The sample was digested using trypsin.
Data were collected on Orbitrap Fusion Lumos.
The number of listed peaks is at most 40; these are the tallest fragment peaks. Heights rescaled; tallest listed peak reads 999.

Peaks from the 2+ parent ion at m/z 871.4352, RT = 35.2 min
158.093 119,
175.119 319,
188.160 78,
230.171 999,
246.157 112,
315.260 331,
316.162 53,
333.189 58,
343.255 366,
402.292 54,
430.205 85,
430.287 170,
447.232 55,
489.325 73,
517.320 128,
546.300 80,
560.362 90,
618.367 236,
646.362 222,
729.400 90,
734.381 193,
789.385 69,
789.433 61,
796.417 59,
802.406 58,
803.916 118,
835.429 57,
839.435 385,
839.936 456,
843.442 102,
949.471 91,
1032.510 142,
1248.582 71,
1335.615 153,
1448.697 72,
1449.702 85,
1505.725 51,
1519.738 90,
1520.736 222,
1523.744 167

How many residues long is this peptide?
Number of residues: 14.

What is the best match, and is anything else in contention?
(tmt)-LSSEM(ox)NTSTVNSAR
Assignment confidence: 0.99

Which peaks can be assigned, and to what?
- y1, 175.119
- y2, 246.157
- y3, 333.189
- y4, 447.232
- y5, 546.300
- y7, 734.381
- y8, 835.429
- y9, 949.471
- b1, 343.255
- b2, 430.287
- b3, 517.320
- b4, 646.362
- y1-NH3, 158.093
- y3-NH3, 316.162
- y4-NH3, 430.205
- y10-CH4SO, 1032.510
- y12-CH4SO, 1248.582
- y13-CH4SO, 1335.615
- b5-CH4SO, 729.400
- b6-CH4SO, 843.442
- a1, 315.260
- a2, 402.292
- a3, 489.325
- a4, 618.367
- p-CH4SO²⁺, 839.435
- tag ion, 230.171
- p-CH4SO²⁺ M+1, 839.936

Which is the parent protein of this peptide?
Lamin-B1 (Lmnb1, P14733), residues 278 to 291.

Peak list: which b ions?
b1, b2, b3 and b4.

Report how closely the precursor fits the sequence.
Error in ppm: +2.5 (calculated m/z 871.4330).

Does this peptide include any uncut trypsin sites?
No missed cleavages.